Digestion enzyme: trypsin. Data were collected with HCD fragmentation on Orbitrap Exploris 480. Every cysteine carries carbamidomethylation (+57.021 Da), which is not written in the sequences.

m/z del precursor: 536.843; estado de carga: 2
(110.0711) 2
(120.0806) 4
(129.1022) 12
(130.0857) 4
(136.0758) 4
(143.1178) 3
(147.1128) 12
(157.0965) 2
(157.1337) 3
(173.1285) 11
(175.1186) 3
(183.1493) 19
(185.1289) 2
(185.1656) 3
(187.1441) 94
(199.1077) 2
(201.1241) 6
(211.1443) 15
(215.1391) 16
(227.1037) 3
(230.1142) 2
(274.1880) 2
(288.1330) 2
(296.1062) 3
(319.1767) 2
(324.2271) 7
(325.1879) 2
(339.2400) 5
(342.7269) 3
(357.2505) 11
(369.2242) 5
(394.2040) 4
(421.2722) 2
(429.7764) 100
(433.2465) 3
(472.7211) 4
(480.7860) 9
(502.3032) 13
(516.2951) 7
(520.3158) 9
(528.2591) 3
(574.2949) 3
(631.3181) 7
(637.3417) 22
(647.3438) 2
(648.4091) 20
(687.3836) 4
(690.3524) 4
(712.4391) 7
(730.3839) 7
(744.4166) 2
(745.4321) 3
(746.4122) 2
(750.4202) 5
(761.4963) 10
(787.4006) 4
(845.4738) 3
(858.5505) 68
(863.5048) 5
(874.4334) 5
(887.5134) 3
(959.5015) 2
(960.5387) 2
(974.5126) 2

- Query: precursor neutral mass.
  1071.671 Da; that is (m/z − 1.00728) times 2.

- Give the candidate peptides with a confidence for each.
  TIPIKYPLK (confident)

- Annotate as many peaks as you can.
  147.1128	y1
357.2505	y3
520.3158	y4
648.4091	y5
761.4963	y6
858.5505	y7
429.7764	y7²⁺
215.1391	b2
129.1022	y1-H2O
130.0857	y1-NH3
339.2400	y3-H2O
502.3032	y4-H2O
187.1441	a2
183.1493	int. IP-CO
211.1443	int. IP
324.2271	int. IPI
712.4391	int. PIKYPL
136.0758	Y immonium

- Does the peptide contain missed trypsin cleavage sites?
  1 found, after K5.

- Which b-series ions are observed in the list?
  b2.